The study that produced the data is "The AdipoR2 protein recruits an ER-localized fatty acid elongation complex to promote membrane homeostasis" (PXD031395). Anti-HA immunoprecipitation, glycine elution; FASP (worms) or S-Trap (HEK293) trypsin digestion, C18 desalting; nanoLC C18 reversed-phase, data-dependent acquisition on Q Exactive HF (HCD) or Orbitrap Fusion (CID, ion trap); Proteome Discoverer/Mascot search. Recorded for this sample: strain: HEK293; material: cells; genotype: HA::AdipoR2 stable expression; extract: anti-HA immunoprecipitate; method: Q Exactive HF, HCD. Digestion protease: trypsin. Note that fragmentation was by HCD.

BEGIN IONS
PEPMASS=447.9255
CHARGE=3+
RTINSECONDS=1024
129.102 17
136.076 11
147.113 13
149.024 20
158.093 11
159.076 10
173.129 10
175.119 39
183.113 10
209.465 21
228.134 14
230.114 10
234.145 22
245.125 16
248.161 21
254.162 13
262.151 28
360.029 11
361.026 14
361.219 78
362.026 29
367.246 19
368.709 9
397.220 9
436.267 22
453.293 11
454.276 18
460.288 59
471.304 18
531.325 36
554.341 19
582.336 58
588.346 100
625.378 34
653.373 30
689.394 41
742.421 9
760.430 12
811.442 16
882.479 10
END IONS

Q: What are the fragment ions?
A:
175.12 y1
262.15 y2
361.22 y3
460.29 y4
531.33 y5
588.35 y6
689.39 y7
760.43 y8
254.16 b2
367.25 b3
454.28 b4
582.34 b5
653.37 b6
811.44 b8
882.48 b9
158.09 y1-17
245.13 y2-17
742.42 y8-18
436.27 b4-18
368.71 b7-18^2
397.22 b8-18^2
554.34 a5
625.38 a6
159.08 internal-TG
228.13 internal-GAV
230.11 internal-ATG

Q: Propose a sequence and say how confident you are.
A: RPLSQATGAVVSR, probability 99%

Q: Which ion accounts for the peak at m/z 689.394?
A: Identity of m/z 689.394: y7 - the last 7 residues (TGAVVSR), charge 1+.

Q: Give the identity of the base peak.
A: At m/z 588.346: y6, corresponding to the last 6 residues (GAVVSR), charge 1+.

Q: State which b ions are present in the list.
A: b2, b3, b4, b5, b6, b8 and b9.

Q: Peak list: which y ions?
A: y1, y2, y3, y4, y5, y6, y7 and y8.